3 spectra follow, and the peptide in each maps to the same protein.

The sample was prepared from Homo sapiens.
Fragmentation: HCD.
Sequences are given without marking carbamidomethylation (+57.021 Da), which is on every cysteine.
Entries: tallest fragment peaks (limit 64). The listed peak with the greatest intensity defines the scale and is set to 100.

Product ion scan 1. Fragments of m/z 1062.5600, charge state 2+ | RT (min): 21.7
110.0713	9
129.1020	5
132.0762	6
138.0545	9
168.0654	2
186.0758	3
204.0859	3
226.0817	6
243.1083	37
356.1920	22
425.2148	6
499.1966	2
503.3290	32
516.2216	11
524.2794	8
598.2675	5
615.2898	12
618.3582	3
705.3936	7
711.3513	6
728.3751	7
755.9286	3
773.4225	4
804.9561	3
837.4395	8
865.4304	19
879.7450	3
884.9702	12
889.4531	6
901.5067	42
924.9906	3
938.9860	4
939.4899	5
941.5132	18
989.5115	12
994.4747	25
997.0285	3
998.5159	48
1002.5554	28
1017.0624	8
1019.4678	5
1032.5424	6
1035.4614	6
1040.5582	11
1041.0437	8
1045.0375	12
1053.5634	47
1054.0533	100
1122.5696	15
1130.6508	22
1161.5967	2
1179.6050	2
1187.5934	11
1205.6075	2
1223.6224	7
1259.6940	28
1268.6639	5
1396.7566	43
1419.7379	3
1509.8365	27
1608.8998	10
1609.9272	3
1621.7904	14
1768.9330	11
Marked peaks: 503.33 is y4; 618.36 is y5; 705.39 is y6; 901.51 is y8; 1002.56 is y9; 1130.65 is y10; 1259.69 is y11; 1396.76 is y12; 1509.84 is y13; 1608.90 is y14; 804.96 is y14^2; 1768.93 is y15; 884.97 is y15^2; 941.51 is y16^2; 243.11 is b2; 356.19 is b3; 516.22 is b4; 615.29 is b5; 728.38 is b6; 865.43 is b7; 994.47 is b8; 1122.57 is b9; 1223.62 is b10; 1419.74 is b12; 1621.79 is b14; 889.45 is b15^2; 938.99 is b16^2; 989.51 is b17^2; 129.10 is y1-H2O; 997.03 is y17-NH3^2; 226.08 is b2-NH3; 499.20 is b4-NH3; 598.27 is b5-NH3; 711.35 is b6-NH3; 1205.61 is b10-H2O; 837.44 is a7; 1053.56 is p-H2O^2; 1054.05 is p-NH3^2; 110.07 is imm. H; 939.49 is b16^2 isotope
Candidate: NQLCVLHEKTPVSDRVTK - 90%

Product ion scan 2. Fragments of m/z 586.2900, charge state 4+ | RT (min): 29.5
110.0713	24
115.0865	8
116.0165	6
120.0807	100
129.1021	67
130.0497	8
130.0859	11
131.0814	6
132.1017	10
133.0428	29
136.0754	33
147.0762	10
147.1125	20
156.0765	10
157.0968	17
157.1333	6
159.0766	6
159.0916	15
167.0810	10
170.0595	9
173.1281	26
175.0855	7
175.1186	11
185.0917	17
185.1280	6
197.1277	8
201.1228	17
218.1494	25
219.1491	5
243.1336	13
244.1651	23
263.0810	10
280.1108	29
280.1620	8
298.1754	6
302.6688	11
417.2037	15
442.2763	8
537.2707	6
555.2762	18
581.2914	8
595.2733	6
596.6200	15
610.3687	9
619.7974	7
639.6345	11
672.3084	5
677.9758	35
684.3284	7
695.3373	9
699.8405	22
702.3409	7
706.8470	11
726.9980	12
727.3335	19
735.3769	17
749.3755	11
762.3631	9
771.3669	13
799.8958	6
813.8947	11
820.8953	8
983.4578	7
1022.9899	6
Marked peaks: 147.11 is y1; 218.15 is y2; 581.29 is y5; 695.34 is y6; 983.46 is y8; 706.85 is y12^2; 771.37 is y13^2; 820.90 is y14^2; 596.62 is y15^3; 1022.99 is y18^2; 185.09 is b2; 298.18 is b3; 555.28 is b6; 702.34 is b7; 129.10 is y1-H2O; 130.09 is y1-NH3; 201.12 is y2-NH3; 762.36 is y13-H2O^2; 167.08 is b2-H2O; 280.16 is b3-H2O; 537.27 is b6-H2O; 684.33 is b7-H2O; 157.10 is a2; 157.13 is int LA-CO; 185.13 is int LA; 120.08 is imm. F; 133.04 is imm. C(cam); 136.08 is imm. Y
Candidate: PSLAADFVESKDVCKNYAEAK - 99%

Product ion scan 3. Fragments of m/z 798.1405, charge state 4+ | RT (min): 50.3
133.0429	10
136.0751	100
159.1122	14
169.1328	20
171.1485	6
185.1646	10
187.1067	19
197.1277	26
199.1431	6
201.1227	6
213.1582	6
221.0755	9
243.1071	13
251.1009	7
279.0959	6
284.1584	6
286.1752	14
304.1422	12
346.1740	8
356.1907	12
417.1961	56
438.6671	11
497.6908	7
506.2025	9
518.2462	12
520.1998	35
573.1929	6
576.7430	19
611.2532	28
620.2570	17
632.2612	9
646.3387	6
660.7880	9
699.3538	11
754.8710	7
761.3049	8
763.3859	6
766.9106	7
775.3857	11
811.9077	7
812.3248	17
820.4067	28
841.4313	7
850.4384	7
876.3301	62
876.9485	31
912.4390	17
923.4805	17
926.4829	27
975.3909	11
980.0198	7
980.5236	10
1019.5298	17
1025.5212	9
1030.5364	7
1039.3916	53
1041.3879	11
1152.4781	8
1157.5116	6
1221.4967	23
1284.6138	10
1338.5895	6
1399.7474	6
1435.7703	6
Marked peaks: 221.08 is y2; 417.20 is y4; 518.25 is y5; 646.34 is y6; 775.39 is y7; 912.44 is y8; 1025.52 is y9; 1284.61 is y11; 699.35 is y12^2; 763.39 is y13^2; 820.41 is y14^2; 876.95 is y15^2; 926.48 is y16^2; 1019.53 is y18^2; 304.14 is b2; 632.26 is b5; 761.30 is b6; 876.33 is b7; 438.67 is b7^2; 1039.39 is b8; 520.20 is b8^2; 1152.48 is b9; 576.74 is b9^2; 620.26 is b10^2; 754.87 is y13-NH3^2; 975.39 is b8-CH4SO; 1221.50 is b10-H2O; 611.25 is b10-H2O^2; 660.79 is b11-H2O^2; 159.11 is int SV-CO; 169.13 is int PV-CO; 171.15 is int VV-CO; 185.16 is int VL-CO; 187.11 is int SV; 197.13 is int PV; 199.14 is int VV; 201.12 is int LS; 213.16 is int VL; 243.11 is int NQ; 251.10 is int DY-CO; 279.10 is int DY; 284.16 is int PVS; 286.18 is int SVV; 356.19 is int LNQ; 573.19 is int PCAED; 133.04 is imm. C(cam); 136.08 is imm. Y
Candidate: RM[Oxidation]PCAEDYLSVVLNQLCVLHEKTPVSD - 99%

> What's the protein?
Albumin (ALB, P02768).

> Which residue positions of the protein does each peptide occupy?
PSLAADFVESKDVCKNYAEAK (327-347), RMPCAEDYLSVVLNQLCVLHEKTPVSD (469-495), NQLCVLHEKTPVSDRVTK (482-499).

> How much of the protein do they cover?
Residue count: 52 covered of 609 total (9%).